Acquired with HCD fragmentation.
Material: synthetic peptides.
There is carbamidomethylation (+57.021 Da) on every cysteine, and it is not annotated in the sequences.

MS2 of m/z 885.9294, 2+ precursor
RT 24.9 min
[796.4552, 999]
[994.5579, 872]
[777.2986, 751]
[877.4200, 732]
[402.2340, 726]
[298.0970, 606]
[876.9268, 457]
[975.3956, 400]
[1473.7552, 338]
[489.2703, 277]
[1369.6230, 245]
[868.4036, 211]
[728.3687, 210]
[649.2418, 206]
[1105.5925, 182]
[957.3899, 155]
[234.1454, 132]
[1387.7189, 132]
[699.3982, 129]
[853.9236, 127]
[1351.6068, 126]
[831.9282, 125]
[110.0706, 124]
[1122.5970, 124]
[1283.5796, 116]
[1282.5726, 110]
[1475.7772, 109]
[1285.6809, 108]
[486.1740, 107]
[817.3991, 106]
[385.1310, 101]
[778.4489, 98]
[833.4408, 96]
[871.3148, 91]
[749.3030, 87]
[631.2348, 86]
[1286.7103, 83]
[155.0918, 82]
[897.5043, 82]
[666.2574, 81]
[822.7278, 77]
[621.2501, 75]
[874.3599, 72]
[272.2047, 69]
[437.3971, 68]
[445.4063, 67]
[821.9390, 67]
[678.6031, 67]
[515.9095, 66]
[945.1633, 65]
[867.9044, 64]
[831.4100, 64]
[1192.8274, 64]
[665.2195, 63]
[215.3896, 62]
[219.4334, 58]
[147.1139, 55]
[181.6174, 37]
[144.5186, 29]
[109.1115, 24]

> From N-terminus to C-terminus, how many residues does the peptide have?
Its length is 16 residues.

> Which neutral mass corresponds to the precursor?
Subtract 1.00728 from the m/z and multiply the result by 2: 1769.844 Da.

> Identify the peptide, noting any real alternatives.
HCSTYQPTPPLSPASK
Est. probability: 0.99

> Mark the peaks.
147.1139 = y1, 234.1454 = y2, 402.2340 = y4, 489.2703 = y5, 699.3982 = y7, 796.4552 = y8, 897.5043 = y9, 994.5579 = y10, 1285.6809 = y12, 1473.7552 = y14, 817.3991 = y15(2+), 298.0970 = b2, 385.1310 = b3, 486.1740 = b4, 649.2418 = b5, 777.2986 = b6, 874.3599 = b7, 975.3956 = b8, 1282.5726 = b11, 1369.6230 = b12, 778.4489 = y8-18, 1105.5925 = y11-17, 728.3687 = y14-18(2+), 631.2348 = b5-18, 957.3899 = b8-18, 1351.6068 = b12-18, 749.3030 = a6, 876.9268 = parent-18(2+), 877.4200 = parent-17(2+), 110.0706 = imm(H), 1283.5796 = b11+i

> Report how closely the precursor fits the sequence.
That is an error of +2.0 ppm, since the calculated m/z is 885.9276.

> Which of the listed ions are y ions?
y1, y2, y4, y5, y7, y8, y9, y10, y12, y14 and y15.